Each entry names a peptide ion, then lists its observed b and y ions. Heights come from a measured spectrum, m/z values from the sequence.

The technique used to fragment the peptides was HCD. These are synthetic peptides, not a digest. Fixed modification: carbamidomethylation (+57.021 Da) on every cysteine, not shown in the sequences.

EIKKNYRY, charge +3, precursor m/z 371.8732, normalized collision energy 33
871.48 = 3 (y6+)
743.38 = 43 (y5+)
615.29 = 81 (y4+)
501.25 = 100 (y3+)
492.78 = 3 (y7++)
466.77 = 8 (b7++)
436.24 = 19 (y6++)
372.20 = 9 (y5++)
338.18 = 78 (y2+)
182.08 = 12 (y1+)

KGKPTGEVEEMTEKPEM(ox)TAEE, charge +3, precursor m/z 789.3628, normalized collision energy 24
1416.67 = 3 (b13+)
1186.58 = 6 (b11+)
1180.50 = 8 (y10+)
1110.01 = 44 (b20++)
1079.46 = 7 (y9+)
1055.54 = 9 (b10+)
1045.49 = 100 (b19++)
1009.97 = 31 (b18++)
959.45 = 30 (b17++)
950.41 = 9 (y8+)
926.49 = 7 (b9+)
885.93 = 15 (b16++)
822.32 = 14 (y7+)
797.45 = 8 (b8+)
772.88 = 25 (b14++)
708.84 = 24 (b13++)
698.38 = 4 (b7+)
644.32 = 20 (b12++)
596.22 = 3 (y5+)
593.79 = 28 (b11++)
590.76 = 2 (y10++)
528.27 = 21 (b10++)
512.32 = 2 (b5+)
463.75 = 10 (b9++)
449.19 = 6 (y4+)
399.23 = 4 (b8++)
348.14 = 7 (y3+)
314.22 = 5 (b3+)
277.10 = 35 (y2+)
186.12 = 1 (b2+)
148.06 = 47 (y1+)

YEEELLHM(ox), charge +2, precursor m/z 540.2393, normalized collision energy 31
916.41 = 37 (y7+)
787.37 = 66 (y6+)
658.32 = 26 (y5+)
529.28 = 16 (y4+)
422.16 = 8 (b3+)
416.20 = 31 (y3+)
303.11 = 100 (y2+)
293.11 = 62 (b2+)
166.05 = 13 (y1+)